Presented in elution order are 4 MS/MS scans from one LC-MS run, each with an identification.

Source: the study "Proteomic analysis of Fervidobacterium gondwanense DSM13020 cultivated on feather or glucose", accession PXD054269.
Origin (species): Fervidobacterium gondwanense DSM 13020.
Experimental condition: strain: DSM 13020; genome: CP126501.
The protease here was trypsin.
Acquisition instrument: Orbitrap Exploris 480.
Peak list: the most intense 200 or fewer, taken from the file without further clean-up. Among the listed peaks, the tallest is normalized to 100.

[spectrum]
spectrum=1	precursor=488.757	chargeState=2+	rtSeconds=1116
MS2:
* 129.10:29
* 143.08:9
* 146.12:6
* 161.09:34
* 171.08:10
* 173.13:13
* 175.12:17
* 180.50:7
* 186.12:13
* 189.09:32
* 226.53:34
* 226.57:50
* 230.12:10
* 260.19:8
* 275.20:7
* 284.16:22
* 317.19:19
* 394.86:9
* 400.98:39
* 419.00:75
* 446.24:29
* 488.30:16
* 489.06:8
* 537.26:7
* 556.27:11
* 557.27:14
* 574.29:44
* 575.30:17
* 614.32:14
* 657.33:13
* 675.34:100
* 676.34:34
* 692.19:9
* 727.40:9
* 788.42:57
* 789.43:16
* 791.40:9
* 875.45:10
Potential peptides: {"TSLTQEAAR": "99%"}
Modified residues: none
Chemical formula: C39H69N13O16
Residues whose order the peaks leave open: none
Fragment assignments:
int(AA) 143.08
a2 161.09
b2-H2O 171.08
y1 175.12
b2 189.09
b3-H2O 284.16
y3 317.19
y4 446.24
y5-NH3 557.27
y5 574.29
y5 M+1 575.30
y6-H2O 657.33
y6 675.34
y6 M+1 676.34
y7 788.42
y7 M+1 789.43
y8 875.45

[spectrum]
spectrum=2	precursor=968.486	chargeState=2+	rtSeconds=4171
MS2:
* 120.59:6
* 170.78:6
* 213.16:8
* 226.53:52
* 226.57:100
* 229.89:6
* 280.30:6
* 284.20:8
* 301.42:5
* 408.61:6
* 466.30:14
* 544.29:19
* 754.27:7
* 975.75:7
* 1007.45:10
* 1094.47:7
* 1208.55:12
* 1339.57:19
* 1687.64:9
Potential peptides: {"IVALSIMNSSTSGMPSQGR": "90%"}
Modified residues: none
Chemical formula: C79H138N24O28S2
Residues whose order the peaks leave open: I1-V2, L4-I6, S10-M14, P15-R19
Fragment assignments:
b2 213.16
b3 284.20
b5-H2O 466.30
y5 544.29
y10 1007.45
y11 1094.47
y12 1208.55
y13 1339.57

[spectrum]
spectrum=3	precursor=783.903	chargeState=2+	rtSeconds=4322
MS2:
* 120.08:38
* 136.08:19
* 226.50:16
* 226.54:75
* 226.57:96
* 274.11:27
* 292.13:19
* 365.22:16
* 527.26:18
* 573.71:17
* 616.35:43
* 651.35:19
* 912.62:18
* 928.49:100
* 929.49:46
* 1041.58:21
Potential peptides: {"GSFYALPQSPQLMK": "90%"}
Modified residues: none
Chemical formula: C72H111N17O20S
Residues whose order the peaks leave open: G1-F3, Y4-A5, P7-S9, P10-K14
Fragment assignments:
immonium F 120.08
immonium Y 136.08
b3-H2O 274.11
b3 292.13
y5 616.35
int(PQSPQL) 651.35
y8 928.49
y8 M+1 929.49
y9 1041.58

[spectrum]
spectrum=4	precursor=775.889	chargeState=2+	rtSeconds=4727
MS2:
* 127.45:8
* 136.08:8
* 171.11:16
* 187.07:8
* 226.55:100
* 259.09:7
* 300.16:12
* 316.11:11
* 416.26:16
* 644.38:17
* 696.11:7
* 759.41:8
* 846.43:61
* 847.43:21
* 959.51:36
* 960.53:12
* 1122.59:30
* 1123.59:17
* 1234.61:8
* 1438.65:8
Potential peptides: {"IGEEYISDLDQLR": "99%"}
Modified residues: none
Chemical formula: C67H107N17O25
Residues whose order the peaks leave open: I1-G2, L9-D10, Q11-R13
Fragment assignments:
immonium Y 136.08
b2 171.11
int(GE) 187.07
b3 300.16
int(GEE) 316.11
y3 416.26
y5 644.38
y6 759.41
y7 846.43
y7 M+1 847.43
y8 959.51
y8 M+1 960.53
y9 1122.59
y9 M+1 1123.59
y10-NH3 1234.61